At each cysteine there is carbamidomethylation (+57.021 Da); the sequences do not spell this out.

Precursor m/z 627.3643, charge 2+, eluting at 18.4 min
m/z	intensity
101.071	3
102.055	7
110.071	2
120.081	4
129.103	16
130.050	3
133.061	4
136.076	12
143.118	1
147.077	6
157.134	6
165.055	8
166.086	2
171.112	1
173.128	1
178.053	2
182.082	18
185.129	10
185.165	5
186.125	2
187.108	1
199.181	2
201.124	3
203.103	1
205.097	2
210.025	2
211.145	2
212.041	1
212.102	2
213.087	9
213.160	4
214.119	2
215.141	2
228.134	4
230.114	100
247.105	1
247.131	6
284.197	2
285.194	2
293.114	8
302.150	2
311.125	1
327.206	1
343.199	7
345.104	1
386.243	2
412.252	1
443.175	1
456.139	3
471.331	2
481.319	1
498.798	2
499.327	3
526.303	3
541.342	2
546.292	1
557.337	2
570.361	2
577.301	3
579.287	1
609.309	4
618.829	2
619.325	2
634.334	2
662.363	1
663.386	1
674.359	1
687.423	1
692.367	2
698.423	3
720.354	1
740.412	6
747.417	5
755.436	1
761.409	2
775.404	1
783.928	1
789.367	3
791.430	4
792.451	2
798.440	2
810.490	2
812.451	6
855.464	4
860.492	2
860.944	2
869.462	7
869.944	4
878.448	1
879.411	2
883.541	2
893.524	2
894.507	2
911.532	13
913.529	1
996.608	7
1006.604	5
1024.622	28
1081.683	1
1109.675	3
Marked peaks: [(133.06, "y1 +N"), (230.11, "y2 +P"), (343.20, "y3 +L"), (186.13, "b2 +GK"), (285.19, "b3 +V"), (386.24, "b4 +T"), (499.33, "b5 +I"), (570.36, "b6 +A"), (698.42, "b7 +Q"), (755.44, "b8 +G"), (812.45, "b9 +G"), (911.53, "b10 +V"), (1024.62, "b11 +L"), (212.10, "y2-H2O"), (213.09, "y2-NH3"), (481.32, "b5-H2O"), (893.52, "b10-H2O"), (894.51, "b10-NH3"), (1006.60, "b11-H2O"), (471.33, "a5"), (883.54, "a10"), (157.13, "internal IA-CO"), (173.13, "internal VT-CO"), (185.13, "internal IA"), (185.17, "internal VL-CO"), (201.12, "internal VT"), (211.15, "internal LP"), (213.16, "internal VL"), (214.12, "internal GGV"), (215.14, "internal TI"), (327.21, "internal GGVL"), (101.07, "immonium Q")]
Match: GKVTIAQGGVLPN
Estimated probability: 0.99
Modified residues: none | Intensity explained: 52% | Cleavages seen: 11 of 12 | Neutral mass: 1252.714 Da | Specificity: one end was not made by the enzyme | Order not fixed by the main ion series: G1-K2

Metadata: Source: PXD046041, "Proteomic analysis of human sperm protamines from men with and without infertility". organism=Homo sapiens. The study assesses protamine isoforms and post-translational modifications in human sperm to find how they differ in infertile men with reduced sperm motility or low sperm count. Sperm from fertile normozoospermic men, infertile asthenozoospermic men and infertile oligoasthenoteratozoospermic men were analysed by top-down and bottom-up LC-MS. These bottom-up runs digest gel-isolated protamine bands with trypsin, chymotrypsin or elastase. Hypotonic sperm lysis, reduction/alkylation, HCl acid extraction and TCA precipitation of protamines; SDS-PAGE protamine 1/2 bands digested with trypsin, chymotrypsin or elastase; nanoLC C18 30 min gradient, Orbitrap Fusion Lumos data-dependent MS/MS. Recorded for this sample: material: sperm; extract: acid-extracted protamines, gel bands of protamine 1 and 2. Enzyme: chymotrypsin. Recorded on Orbitrap Fusion Lumos.